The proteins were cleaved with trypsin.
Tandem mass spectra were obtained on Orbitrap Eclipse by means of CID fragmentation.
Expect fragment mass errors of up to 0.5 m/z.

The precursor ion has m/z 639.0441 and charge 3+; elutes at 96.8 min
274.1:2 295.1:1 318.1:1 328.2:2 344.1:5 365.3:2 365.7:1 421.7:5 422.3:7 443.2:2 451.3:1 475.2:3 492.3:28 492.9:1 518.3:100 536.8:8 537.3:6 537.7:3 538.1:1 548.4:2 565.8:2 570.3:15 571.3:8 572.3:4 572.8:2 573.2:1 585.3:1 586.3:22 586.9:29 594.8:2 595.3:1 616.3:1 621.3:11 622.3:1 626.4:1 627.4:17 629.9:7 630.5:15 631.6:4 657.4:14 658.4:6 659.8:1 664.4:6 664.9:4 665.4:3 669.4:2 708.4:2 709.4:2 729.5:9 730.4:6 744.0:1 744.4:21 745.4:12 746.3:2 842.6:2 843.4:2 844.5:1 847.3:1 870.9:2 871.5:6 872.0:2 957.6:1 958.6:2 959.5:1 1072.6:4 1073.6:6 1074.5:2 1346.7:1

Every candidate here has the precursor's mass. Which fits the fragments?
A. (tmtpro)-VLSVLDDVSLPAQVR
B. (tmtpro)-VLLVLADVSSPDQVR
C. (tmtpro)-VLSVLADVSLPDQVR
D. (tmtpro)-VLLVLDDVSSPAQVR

Answer: D, (tmtpro)-VLLVLDDVSSPAQVR.

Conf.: secure, 99%
Fragment annotation: y2 (274.1); y8++ (422.3); b7++ (536.8); y5 (570.3); b8++ (586.3); b9-H2O++ or b9-NH3++ (621.3); b9++ (629.9); b3 (630.5); b3 M+1 (631.6); y6 (657.4); y6 M+1 (658.4); b10-H2O++ (664.4); b4 (729.5); y7 (744.4); y7 M+1 (745.4); y8 (843.4); y8 M+1 (844.5); y9 (958.6); y9 M+1 (959.5); b7 (1072.6); y10 (1073.6); y10 M+1 (1074.5)